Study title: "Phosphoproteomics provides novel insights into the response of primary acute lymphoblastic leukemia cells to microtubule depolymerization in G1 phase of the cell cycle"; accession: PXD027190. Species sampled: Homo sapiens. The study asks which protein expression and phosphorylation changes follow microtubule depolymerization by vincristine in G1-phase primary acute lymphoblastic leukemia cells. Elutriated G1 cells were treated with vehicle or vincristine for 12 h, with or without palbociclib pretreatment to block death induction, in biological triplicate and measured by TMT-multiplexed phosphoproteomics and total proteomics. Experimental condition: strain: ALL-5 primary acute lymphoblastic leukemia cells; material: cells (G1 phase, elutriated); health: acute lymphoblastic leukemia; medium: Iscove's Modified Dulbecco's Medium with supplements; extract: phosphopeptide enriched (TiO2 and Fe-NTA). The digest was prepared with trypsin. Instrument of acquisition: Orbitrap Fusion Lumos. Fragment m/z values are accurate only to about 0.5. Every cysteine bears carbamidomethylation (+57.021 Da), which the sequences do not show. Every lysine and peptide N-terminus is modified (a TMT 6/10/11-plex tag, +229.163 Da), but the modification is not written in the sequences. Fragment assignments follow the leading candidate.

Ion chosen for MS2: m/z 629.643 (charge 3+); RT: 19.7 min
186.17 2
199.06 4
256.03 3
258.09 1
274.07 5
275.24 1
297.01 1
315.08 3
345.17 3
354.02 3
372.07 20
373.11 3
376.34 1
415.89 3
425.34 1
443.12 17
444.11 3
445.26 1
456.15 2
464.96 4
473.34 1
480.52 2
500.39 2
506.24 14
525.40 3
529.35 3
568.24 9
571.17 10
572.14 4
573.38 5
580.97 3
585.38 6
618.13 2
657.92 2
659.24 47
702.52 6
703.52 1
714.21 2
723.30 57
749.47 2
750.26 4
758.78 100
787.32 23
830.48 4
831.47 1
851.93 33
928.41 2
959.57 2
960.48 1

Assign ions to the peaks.
- y(2) +ES(ph), 315.08
- y(3) +G, 372.07
- y(4) +A, 443.12
- y(5) +Q, 571.17
- y(6) +K, 928.41
- y(6) 2+, 464.96
- y(7) 2+ +E, 529.35
- b(3) +ETI, 573.38
- b(4) +E, 702.52
- b(7) 2+ +QEK, 659.24
- b(8) 2+ +Q, 723.30
- b(9) 2+ +A, 758.78
- b(10) 2+ +G, 787.32
- b(11) 2+ +E, 851.93
- y(3)-H3PO4, 274.07
- y(3)-H2O, 354.02
- y(4)-H3PO4, 345.17
- y(3) isotope, 373.11
- y(4) isotope, 444.11
- y(5) isotope, 572.14
- b(4) isotope, 703.52

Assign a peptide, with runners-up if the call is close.
ETIEQEKQAGES(ph) (very strong, 99%)

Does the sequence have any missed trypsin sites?
1, on the C-terminal side of K7.